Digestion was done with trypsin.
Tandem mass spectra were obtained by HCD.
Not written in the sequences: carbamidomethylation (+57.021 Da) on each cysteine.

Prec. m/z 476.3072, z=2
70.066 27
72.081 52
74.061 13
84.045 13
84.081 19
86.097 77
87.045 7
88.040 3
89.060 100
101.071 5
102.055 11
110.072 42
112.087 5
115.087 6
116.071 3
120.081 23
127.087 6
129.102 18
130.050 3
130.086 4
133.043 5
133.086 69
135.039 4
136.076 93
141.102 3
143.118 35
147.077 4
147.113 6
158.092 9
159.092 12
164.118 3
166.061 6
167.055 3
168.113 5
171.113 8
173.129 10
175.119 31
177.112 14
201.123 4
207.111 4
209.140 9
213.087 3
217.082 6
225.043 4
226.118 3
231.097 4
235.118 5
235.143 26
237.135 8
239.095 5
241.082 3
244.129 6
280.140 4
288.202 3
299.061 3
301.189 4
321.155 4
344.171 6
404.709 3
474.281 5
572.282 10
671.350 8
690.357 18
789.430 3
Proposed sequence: KATIILHR
Estimated confidence: 20%
Next best: KATLLIHR [20%]
Leucine and isoleucine cannot be told apart here.
Observed mass: 950.600 Da
Fragment annotation for the leading candidate:
74.061,imm T
84.081,imm K-NH3
86.097,imm L/I
110.072,imm H
112.087,imm R-NH3
158.092,y1-NH3
175.119,y1
301.189,b3